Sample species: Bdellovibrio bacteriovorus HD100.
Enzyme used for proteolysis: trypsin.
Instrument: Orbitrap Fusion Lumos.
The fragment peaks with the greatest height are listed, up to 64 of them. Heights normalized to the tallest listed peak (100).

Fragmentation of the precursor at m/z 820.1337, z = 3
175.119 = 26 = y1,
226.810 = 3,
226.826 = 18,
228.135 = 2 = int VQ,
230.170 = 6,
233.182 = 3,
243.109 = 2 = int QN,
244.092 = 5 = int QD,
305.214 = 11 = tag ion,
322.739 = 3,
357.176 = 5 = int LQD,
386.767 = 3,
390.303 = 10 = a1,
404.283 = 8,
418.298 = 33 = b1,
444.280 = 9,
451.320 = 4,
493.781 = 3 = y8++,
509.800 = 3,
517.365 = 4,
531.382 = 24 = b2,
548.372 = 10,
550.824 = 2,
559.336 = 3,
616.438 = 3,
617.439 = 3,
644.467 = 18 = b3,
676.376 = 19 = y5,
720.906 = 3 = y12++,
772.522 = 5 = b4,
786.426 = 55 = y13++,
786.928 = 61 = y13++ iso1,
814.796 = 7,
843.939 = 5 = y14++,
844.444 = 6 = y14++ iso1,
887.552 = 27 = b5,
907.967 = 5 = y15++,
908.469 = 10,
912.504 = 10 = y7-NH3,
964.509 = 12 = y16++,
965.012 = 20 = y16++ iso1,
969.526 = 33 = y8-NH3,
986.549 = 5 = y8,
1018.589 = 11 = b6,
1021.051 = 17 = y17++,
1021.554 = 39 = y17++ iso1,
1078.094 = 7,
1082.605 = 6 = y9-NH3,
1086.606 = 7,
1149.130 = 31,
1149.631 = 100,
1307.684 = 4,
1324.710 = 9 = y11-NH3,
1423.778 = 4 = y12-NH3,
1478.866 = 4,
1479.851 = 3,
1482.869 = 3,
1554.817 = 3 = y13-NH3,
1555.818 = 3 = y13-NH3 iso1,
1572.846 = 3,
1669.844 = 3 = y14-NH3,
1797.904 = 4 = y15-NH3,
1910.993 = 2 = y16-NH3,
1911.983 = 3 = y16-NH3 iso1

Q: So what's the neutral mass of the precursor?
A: Subtract 1.00728 from the m/z and multiply the result by 3: 2457.379 Da.

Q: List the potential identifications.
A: (+304.21)-ILLQDMVQNIGPRPQYLR
Assignment confidence: 99%

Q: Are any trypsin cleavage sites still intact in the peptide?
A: It has none.

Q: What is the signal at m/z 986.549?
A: m/z 986.549, ion y8, the last 8 residues (GPRPQYLR), charge 1+.

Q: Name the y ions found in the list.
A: y1, y5, y8, y12, y13, y14, y15, y16 and y17.